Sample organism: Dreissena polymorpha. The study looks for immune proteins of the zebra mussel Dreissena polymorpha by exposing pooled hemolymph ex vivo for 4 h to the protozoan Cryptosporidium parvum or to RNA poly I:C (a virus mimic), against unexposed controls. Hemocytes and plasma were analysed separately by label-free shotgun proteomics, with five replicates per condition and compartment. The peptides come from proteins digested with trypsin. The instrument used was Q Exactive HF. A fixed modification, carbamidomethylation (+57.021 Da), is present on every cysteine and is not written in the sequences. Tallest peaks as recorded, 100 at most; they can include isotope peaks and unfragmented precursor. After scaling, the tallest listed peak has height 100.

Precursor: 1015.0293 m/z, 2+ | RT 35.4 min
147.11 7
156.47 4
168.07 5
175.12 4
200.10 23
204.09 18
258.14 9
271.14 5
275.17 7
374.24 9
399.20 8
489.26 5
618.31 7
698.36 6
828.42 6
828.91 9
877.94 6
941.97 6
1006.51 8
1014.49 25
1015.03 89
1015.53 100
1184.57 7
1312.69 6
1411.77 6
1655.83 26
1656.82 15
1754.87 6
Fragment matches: {"147.11": "y1", "275.17": "y2", "374.24": "y3", "489.26": "y4", "618.31": "y5", "200.10": "b2", "271.14": "b3", "399.20": "b4", "698.36": "b7", "1184.57": "b11", "1312.69": "b12", "1411.77": "b13", "1655.83": "b15", "828.42": "b15^2", "1754.87": "b16", "877.94": "b16^2", "941.97": "b17^2", "258.14": "y2-NH3", "1006.51": "p-NH3^2", "1015.03": "p^2", "828.91": "b15^2 isotope", "1015.53": "p^2 isotope", "1656.82": "b15 isotope"}
Peptide call: AQAQIADRLGCKVEDVQK
Certainty: 0.99
Modifications: only the fixed ones; Chemical formula: C84H145N27O29S; Monoisotopic mass: 2028.0422 Da; Mass error: +0.9 ppm; Cleavages seen: 11 of 17; Neutral mass: 2028.044 Da